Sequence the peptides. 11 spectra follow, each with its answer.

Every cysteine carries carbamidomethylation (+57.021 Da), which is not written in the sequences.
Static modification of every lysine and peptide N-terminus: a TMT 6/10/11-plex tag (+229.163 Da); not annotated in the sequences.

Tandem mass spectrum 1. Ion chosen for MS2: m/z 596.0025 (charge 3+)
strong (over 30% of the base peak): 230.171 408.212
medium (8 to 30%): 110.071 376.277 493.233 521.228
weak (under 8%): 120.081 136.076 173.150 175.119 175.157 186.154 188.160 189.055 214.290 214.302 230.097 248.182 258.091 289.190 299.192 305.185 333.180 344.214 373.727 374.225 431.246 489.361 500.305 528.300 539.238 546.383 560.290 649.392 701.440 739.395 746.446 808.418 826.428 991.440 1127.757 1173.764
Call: NSPPNSLTPCLK
How sure: very likely, 90%
Chemical formula: C72[13C]8H134N18[15N]2O23S
Share of listed intensity explained: 43%
Cleavages seen: 9 of 11
Protein's organism: Homo sapiens
Observed mass: 1784.986 Da
Fragment ions: 230.171 whole tag, 344.214 b1, 373.727 y4++, 376.277 y1, 431.246 b2, 489.361 y2, 500.305 a3, 528.300 b3, 649.392 y3, 739.395 b5, 746.446 y4, 808.418 b6-H2O, 826.428 b6

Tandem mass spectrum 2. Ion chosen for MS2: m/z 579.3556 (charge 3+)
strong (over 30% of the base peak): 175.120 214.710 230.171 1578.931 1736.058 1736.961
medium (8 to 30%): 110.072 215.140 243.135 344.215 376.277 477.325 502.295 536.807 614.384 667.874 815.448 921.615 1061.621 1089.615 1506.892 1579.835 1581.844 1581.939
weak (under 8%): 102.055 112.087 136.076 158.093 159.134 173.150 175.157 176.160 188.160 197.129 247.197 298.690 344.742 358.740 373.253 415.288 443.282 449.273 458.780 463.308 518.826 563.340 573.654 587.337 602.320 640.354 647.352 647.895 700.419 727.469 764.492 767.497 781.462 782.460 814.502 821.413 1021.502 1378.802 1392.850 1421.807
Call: NVGSLDKTSK
How sure: very likely, 90%
Chemical formula: C67[13C]12H137N16[15N]3O23
Share of listed intensity explained: 30%
Cleavages seen: 7 of 9
Protein's organism: Homo sapiens
Observed mass: 1735.045 Da
Fragment ions: 230.171 whole tag, 344.215 b1, 376.277 y1, 415.288 a2, 443.282 b2, 463.308 y2, 518.826 y5++, 587.337 b4, 700.419 b5, 815.448 b6, 921.615 y4, 1392.850 y9, 1736.058 precursor

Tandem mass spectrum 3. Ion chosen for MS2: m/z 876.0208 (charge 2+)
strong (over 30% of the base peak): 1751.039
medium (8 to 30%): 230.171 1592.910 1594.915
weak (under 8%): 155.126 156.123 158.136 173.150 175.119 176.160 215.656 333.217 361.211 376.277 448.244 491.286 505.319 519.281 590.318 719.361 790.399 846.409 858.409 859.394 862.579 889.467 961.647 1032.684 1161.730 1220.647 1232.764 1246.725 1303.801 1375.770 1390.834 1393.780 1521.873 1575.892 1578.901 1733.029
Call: MSAAEAVKEK
How sure: near certain, 99%
Chemical formula: C68[13C]12H138N15[15N]3O22S
Share of listed intensity explained: 74%
Cleavages seen: 9 of 9
Protein's organism: Homo sapiens
Observed mass: 1750.027 Da
Fragment ions: 230.171 whole tag, 333.217 a1, 361.211 b1, 376.277 y1, 448.244 b2, 491.286 a3, 505.319 y2, 519.281 b3, 590.318 b4, 719.361 b5, 790.399 b6, 862.579 y3, 889.467 b7, 961.647 y4, 1032.684 y5, 1161.730 y6, 1232.764 y7, 1246.725 b8, 1303.801 y8, 1375.770 b9, 1390.834 y9, 1751.039 precursor

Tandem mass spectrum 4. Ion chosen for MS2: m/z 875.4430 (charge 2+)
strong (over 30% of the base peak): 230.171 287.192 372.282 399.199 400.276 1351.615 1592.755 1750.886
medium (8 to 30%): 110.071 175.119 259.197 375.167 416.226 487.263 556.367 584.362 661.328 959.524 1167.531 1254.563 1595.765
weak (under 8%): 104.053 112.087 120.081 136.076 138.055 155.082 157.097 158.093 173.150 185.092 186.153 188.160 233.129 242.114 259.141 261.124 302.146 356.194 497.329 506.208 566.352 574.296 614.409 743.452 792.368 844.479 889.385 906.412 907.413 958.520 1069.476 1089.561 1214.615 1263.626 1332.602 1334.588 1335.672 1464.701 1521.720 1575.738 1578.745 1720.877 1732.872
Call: GLPSPYNMSSAPGSR
How sure: near certain, 99%
Chemical formula: C72[13C]4H121N20[15N]O24S
Share of listed intensity explained: 62%
Cleavages seen: 12 of 14
Protein's organism: Homo sapiens
Observed mass: 1748.871 Da
Fragment ions: 104.053 M immonium, 112.087 R-NH3 immonium, 136.076 Y immonium, 155.082 internal-PG, 157.097 internal-PS-CO, 158.093 y1-NH3, 175.119 y1, 185.092 internal-PS, 230.171 whole tag, 233.129 internal-PY-CO, 242.114 internal-PGS, 259.197 a1, 261.124 internal-PY, 287.192 b1, 302.146 y3-NH3, 372.282 a2, 375.167 internal-PYN, 399.199 y4-NH3, 400.276 b2, 416.226 y4, 487.263 y5, 497.329 b3, 506.208 internal-PYNM, 556.367 a4, 566.352 b4-H2O, 574.296 y6, 584.362 b4, 661.328 y7, 792.368 y8, 844.479 b6, 889.385 y9-NH3, 906.412 y9, 958.520 b7, 1069.476 y10, 1089.561 b8, 1263.626 b10, 1332.602 y13-H2O

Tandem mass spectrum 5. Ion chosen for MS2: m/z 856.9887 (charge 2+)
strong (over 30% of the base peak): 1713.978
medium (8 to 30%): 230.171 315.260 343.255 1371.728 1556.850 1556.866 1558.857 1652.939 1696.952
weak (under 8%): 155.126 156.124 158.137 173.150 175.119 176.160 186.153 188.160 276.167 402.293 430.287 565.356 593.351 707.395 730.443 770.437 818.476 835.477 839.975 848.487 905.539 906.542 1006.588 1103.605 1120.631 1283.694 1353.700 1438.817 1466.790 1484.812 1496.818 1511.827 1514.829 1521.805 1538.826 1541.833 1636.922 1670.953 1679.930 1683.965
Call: LSYNTASNKTR
How sure: near certain, 99%
Chemical formula: C68[13C]8H127N19[15N]2O23
Share of listed intensity explained: 27%
Cleavages seen: 7 of 10
Protein's organism: Homo sapiens
Observed mass: 1711.963 Da
Fragment ions: 175.119 y1, 230.171 whole tag, 276.167 y2, 315.260 a1, 343.255 b1, 402.293 a2, 430.287 b2, 565.356 a3, 593.351 b3, 707.395 b4, 730.443 y4-NH3, 905.539 y6, 1006.588 y7, 1103.605 y8-NH3, 1120.631 y8, 1283.694 y9, 1353.700 y10-NH3

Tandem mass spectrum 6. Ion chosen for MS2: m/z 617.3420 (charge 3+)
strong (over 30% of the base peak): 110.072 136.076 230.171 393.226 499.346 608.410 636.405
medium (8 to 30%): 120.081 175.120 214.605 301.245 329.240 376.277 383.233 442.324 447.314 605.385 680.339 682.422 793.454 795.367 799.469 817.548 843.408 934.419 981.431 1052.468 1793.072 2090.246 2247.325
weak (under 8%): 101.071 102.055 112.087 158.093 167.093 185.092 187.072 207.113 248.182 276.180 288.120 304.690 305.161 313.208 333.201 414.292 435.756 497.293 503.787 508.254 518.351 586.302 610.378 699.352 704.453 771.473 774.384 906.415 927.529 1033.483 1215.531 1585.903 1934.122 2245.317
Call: GAETEGCVIVSAAK
How sure: very likely, 90%
Chemical formula: C73[13C]8H138N18[15N]2O26S
Share of listed intensity explained: 13%
Cleavages seen: 8 of 13
Protein's organism: Homo sapiens
Observed mass: 1849.004 Da
Fragment ions: 102.055 E immonium, 230.171 whole tag, 376.277 y1, 447.314 y2, 518.351 y3, 605.385 y4, 699.352 b5-H2O, 704.453 y5, 774.384 b6, 817.548 y6, 934.419 b7, 1033.483 b8

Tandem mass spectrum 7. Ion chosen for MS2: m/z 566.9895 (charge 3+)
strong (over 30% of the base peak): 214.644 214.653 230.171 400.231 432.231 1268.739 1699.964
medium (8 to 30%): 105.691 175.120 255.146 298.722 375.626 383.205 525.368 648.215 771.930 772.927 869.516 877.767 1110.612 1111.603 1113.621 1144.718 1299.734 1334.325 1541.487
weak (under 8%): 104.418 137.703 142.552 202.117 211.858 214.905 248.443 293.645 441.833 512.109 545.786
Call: SDPQKAVDQPR
How sure: very likely, 90%
Chemical formula: C67[13C]8H125N19[15N]2O23
Share of listed intensity explained: 36%
Cleavages seen: 3 of 10
Protein's organism: Homo sapiens
Observed mass: 1697.947 Da
Fragment ions: 175.120 y1, 230.171 whole tag, 255.146 y2-NH3, 383.205 y3-NH3, 400.231 y3, 432.231 b2, 1299.734 b8

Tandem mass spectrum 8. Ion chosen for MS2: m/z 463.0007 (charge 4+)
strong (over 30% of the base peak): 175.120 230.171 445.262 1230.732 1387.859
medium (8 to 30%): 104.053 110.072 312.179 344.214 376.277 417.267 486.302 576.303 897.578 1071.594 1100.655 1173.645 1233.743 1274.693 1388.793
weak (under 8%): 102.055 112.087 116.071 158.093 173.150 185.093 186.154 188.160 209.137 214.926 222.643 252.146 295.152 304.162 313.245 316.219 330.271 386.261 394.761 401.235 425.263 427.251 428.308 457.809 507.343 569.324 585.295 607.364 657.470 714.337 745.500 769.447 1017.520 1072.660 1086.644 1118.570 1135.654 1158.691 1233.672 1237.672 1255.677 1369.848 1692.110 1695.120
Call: NTMTTKECLHR
How sure: near certain, 99%
Chemical formula: C71[13C]8H135N21[15N]2O23S2
Share of listed intensity explained: 45%
Cleavages seen: 9 of 10
Observed mass: 1847.974 Da
Fragment ions: 102.055 E immonium, 104.053 M immonium, 110.072 H immonium, 112.087 R-NH3 immonium, 158.093 y1-NH3, 175.120 y1, 230.171 whole tag, 295.152 y2-NH3, 312.179 y2, 316.219 a1, 344.214 b1, 417.267 a2, 425.263 y3, 427.251 b2-H2O, 445.262 b2, 576.303 b3, 585.295 y4, 714.337 y5, 1071.594 y6, 1135.654 b6, 1255.677 y8-H2O

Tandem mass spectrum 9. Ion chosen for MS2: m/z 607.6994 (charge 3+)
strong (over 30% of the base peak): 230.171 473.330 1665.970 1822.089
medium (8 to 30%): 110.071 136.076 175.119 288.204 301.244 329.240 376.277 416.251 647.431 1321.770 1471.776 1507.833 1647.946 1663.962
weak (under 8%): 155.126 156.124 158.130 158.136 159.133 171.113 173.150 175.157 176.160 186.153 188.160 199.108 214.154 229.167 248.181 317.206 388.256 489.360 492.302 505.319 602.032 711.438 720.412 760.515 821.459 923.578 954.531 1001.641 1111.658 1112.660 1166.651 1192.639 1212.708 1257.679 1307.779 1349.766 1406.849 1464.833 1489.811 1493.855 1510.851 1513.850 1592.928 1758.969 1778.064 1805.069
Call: WVKQTNTEK
How sure: very likely, 90%
Chemical formula: C74[13C]12H140N17[15N]3O22
Share of listed intensity explained: 20%
Cleavages seen: 5 of 8
Protein's organism: Homo sapiens
Observed mass: 1820.076 Da
Fragment ions: 230.171 whole tag, 376.277 y1, 388.256 a1, 416.251 b1, 505.319 y2, 720.412 y4, 821.459 y5

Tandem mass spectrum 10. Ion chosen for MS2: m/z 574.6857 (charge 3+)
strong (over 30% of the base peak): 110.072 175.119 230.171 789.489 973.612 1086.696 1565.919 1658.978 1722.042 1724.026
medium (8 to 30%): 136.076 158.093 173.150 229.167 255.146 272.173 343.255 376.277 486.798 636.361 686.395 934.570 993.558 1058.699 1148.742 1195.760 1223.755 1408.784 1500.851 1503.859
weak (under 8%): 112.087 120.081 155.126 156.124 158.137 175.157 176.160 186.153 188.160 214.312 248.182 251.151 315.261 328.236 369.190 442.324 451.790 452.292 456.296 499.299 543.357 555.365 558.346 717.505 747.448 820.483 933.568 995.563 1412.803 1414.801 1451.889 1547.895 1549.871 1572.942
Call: SKDIALHLNPR
How sure: near certain, 99%
Chemical formula: C71[13C]8H134N20[15N]2O20
Share of listed intensity explained: 48%
Cleavages seen: 7 of 10
Protein's organism: Homo sapiens
Observed mass: 1721.035 Da
Fragment ions: 110.072 H immonium, 112.087 R-NH3 immonium, 158.093 y1-NH3, 175.119 y1, 230.171 whole tag, 255.146 y2-NH3, 272.173 y2, 369.190 y3-NH3, 451.790 b4++, 499.299 y4, 636.361 y5, 789.489 b3, 820.483 y7, 933.568 y8, 973.612 b5, 1058.699 a6, 1086.696 b6, 1195.760 a7, 1223.755 b7, 1722.042 precursor

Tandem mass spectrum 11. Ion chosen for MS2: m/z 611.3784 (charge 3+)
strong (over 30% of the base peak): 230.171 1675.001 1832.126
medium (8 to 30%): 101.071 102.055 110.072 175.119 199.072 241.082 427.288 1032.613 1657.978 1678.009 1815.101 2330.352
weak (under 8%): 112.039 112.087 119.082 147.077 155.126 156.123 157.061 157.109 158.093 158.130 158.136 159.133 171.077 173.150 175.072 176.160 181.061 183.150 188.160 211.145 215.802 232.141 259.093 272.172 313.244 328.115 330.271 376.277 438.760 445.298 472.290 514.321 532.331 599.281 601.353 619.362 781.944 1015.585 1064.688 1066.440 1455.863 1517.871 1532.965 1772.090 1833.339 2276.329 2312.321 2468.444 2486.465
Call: SEAKKESLPR
How sure: very likely, 90%
Chemical formula: C72[13C]12H145N18[15N]3O23
Share of listed intensity explained: 39%
Cleavages seen: 3 of 9
Protein's organism: Homo sapiens
Observed mass: 1831.113 Da
Fragment ions: 102.055 E immonium, 112.087 R-NH3 immonium, 157.109 y1-H2O, 158.093 y1-NH3, 175.119 y1, 230.171 whole tag, 272.172 y2, 472.290 y4, 1657.978 b9, 1832.126 precursor

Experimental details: The sample was prepared from Homo sapiens. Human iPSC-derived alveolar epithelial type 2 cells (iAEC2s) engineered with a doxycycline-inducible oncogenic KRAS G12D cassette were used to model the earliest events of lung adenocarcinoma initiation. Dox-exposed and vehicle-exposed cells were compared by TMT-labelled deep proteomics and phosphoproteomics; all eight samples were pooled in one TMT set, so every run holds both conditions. The sample was digested using trypsin. The instrument was Q Exactive HF-X. Charge deconvolution was applied to those fragments whose charge was readable.